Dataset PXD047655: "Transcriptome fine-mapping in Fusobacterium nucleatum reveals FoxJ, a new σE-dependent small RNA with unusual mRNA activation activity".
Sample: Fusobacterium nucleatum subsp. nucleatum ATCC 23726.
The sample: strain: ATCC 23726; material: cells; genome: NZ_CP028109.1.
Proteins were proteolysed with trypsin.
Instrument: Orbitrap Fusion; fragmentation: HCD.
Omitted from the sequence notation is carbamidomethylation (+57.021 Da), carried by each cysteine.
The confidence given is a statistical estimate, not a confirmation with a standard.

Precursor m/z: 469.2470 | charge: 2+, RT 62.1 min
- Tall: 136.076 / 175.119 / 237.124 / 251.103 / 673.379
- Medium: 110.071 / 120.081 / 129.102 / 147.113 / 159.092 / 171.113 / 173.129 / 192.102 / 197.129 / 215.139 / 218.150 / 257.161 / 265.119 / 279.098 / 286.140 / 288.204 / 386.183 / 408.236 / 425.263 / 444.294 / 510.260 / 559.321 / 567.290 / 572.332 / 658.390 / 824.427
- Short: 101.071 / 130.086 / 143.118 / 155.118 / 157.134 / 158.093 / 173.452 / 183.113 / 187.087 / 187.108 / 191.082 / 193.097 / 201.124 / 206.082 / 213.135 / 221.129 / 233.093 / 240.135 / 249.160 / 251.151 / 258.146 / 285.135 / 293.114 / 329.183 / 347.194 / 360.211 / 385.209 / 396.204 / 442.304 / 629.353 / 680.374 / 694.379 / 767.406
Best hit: TYTFHLR
Match probability: 0.99
Runners-up: none close
Modified residues: none; Mass error: -2.5 ppm; Bonds covered: 5 of 6; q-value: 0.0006; Source protein: Nickel ABC transporter, periplasmic nickel-binding protein (nikA, D5RAX1); Organism: Fusobacterium nucleatum
Fragment ions: {"110.071": "immonium H", "120.081": "immonium F", "136.076": "immonium Y", "158.093": "y1-NH3", "175.119": "y1", "237.124": "a2", "265.119": "b2", "288.204": "y2", "386.183": "int(TFH)", "408.236": "y3-NH3", "425.263": "y3", "572.332": "y4", "673.379": "y5"}
Probably co-isolated: LGSIGFTSR/2 at m/z 469.26, with b2 171.113, b3 258.146, y5 567.290, y6 680.374, y7 767.406, y8 824.427